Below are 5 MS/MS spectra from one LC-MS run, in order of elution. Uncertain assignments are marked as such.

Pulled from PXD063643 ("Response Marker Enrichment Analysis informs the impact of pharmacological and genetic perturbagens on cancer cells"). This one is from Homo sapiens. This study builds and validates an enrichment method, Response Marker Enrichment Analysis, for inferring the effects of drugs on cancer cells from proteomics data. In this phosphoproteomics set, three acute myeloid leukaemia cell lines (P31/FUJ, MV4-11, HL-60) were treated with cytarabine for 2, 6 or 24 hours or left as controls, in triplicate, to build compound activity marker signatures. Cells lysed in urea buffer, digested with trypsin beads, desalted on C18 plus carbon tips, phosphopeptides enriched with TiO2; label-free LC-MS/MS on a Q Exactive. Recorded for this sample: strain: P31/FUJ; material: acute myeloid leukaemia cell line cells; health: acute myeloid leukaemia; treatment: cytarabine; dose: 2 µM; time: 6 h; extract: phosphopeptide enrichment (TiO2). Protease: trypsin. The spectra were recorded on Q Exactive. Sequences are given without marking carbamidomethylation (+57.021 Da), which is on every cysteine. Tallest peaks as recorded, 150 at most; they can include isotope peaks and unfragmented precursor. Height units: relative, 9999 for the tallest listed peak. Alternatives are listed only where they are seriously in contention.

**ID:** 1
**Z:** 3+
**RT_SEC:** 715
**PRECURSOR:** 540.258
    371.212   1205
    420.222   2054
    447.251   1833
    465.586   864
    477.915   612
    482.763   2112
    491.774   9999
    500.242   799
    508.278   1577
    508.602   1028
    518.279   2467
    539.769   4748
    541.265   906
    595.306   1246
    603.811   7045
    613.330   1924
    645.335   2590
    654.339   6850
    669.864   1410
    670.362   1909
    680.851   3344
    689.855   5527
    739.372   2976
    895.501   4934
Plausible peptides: {"AAATGNAS[Phospho]PGKLEHSK": "confident"}
Interpreted peaks: 371.21 [y6^2+], 482.76 [y9-H3PO4^2+], 500.24 [y4], 518.28 [y10-H3PO4^2+], 603.81 [y12-H3PO4^2+], 613.33 [y5], 654.34 [y13-H3PO4^2+], 689.86 [y14-H3PO4^2+], 895.50 [y8]

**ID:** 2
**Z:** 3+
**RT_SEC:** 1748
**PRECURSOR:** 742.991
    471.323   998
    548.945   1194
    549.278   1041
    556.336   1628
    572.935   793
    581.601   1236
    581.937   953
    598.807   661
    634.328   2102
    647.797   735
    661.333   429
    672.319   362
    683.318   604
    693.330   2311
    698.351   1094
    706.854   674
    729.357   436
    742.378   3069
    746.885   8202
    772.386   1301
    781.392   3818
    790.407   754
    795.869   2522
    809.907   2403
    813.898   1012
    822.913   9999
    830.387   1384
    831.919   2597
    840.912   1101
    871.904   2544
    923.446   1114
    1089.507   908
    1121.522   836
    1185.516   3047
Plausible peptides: {"[Gln->pyro-Glu]-QGSITS[Phospho]PQANEQSVT[Phospho]PQRR": "possible", "[Gln->pyro-Glu]-QGS[Phospho]ITSPQANEQSVT[Phospho]PQRR": "unlikely", "[Gln->pyro-Glu]-QGSITS[Phospho]PQANEQS[Phospho]VTPQRR": "unlikely"}
These differ only in where the modification sits.
Interpreted peaks for the first candidate: 556.34 [y4], 598.81 [y10-H3PO4^2+], 634.33 [y11-H3PO4^2+], 647.80 [y10^2+], 683.32 [y11^2+], 698.35 [y12-H3PO4^2+], 746.89 [y13-H3PO4^2+], 795.87 [y13^2+], 830.39 [y14-H3PO4^2+], 923.45 [y7]

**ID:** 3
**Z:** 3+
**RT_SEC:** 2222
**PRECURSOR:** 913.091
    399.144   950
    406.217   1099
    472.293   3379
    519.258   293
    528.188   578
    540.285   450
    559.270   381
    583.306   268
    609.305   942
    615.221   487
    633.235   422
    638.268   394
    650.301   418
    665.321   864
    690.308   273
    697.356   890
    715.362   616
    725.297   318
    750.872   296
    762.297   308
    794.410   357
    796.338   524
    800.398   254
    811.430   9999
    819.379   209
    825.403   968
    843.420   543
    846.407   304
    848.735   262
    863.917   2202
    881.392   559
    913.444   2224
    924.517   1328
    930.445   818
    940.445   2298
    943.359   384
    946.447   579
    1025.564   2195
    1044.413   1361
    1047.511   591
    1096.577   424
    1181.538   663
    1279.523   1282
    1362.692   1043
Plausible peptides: {"GQVSQETLSEEASS[Phospho]QATLPNQPVEK": "unlikely", "GQVSQETLSEEAS[Phospho]SQATLPNQPVEK": "unlikely"}
These differ only in where the modification sits.
Interpreted peaks for the first candidate: 406.22 [y7^2+], 540.29 [y10-NH3^2+], 583.31 [y5-NH3], 665.32 [internal PNQPVE], 697.36 [y6-NH3], 794.41 [y7-NH3], 811.43 [y7], 825.40 [b8-H2O], 843.42 [b8], 924.52 [y8], 930.45 [b9], 1025.56 [y9]

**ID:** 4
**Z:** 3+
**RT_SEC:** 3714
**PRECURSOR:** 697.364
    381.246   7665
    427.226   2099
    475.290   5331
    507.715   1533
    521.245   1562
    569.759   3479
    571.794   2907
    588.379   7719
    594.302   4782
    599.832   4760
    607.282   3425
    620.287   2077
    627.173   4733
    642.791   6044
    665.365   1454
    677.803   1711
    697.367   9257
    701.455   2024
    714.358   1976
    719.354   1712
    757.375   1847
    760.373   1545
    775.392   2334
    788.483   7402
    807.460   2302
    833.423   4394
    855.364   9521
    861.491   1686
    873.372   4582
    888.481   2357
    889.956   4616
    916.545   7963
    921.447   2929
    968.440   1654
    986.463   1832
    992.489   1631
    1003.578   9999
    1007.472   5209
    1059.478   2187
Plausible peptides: {"KLS[Phospho]FTESLTSGASLLTLNK": "possible", "KLSFT[Phospho]ESLTSGASLLTLNK": "unlikely"}
These differ only in where the modification sits.
Interpreted peaks for the first candidate: 475.29 [y4], 588.38 [y5], 607.28 [b11-H2O^2+], 642.79 [b12-H2O^2+], 697.37 [precursor^3+], 701.46 [y6], 775.39 [b7-H3PO4], 788.48 [y7], 855.36 [b7-H2O], 873.37 [b7], 888.48 [b8-H3PO4], 916.55 [y9], 968.44 [b8-H2O], 986.46 [b8], 1003.58 [y10]

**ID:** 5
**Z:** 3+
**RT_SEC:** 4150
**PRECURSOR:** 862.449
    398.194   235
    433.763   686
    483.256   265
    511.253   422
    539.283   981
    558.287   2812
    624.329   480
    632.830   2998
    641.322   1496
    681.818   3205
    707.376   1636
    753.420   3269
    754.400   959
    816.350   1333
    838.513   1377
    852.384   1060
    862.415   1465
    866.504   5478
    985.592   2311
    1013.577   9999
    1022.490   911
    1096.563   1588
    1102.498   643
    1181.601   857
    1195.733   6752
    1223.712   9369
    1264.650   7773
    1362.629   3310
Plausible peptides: {"ERPISLGIFPLPAGDGLLT[Phospho]PDAQK": "probable"}
Interpreted peaks: 511.25 [internal PAGDGL], 558.29 [y5], 632.83 [y13-H3PO4^2+], 641.32 [y6-H3PO4], 681.82 [y13^2+], 753.42 [b7], 838.51 [a8], 852.38 [y7], 866.50 [b8], 1013.58 [b9], 1022.49 [y9], 1096.56 [y11-H3PO4], 1223.71 [b11], 1264.65 [y13-H3PO4], 1362.63 [y13]